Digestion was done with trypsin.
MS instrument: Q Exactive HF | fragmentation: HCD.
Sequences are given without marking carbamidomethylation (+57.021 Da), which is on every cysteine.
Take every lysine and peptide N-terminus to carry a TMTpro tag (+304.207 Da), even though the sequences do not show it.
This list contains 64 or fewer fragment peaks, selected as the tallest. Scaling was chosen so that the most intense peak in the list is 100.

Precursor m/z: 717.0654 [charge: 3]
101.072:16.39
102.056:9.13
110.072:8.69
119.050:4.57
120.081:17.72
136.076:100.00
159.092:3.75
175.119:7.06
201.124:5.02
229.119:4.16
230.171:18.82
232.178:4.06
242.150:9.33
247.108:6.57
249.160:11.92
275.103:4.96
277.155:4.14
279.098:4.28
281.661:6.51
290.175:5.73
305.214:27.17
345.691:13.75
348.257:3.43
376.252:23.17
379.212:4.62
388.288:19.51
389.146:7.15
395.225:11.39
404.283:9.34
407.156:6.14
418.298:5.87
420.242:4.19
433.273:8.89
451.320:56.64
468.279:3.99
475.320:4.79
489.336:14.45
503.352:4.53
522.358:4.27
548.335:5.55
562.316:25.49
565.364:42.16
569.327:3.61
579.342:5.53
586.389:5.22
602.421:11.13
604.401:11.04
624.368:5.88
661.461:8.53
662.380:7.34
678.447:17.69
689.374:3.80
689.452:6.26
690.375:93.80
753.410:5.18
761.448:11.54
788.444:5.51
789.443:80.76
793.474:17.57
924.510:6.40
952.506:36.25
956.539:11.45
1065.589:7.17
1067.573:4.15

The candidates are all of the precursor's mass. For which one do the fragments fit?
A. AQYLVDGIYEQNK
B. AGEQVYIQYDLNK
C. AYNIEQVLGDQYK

Candidate B. A count of matched b and y ions gives 3 for A, 12 for B and 2 for C.

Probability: 99%
Assigned peaks: 101.07 [immonium Q] | 102.06 [immonium E] | 136.08 [immonium Y] | 201.12 [int DL-CO] | 229.12 [int DL] | 242.15 [int IQ] | 249.16 [int YI-CO] | 277.16 [int YI] | 279.10 [int YD] | 305.21 [intact tag] | 348.26 [a1] | 376.25 [b1] | 407.16 [int QYD] | 433.27 [b2] | 451.32 [y1] | 548.34 [y2-NH3] | 562.32 [b3] | 565.36 [y2] | 662.38 [a4] | 678.45 [y3] | 690.38 [b4] | 761.45 [a5] | 789.44 [b5] | 793.47 [y4] | 924.51 [a6] | 952.51 [b6] | 956.54 [y5] | 1065.59 [b7] | 1067.57 [y6-NH3]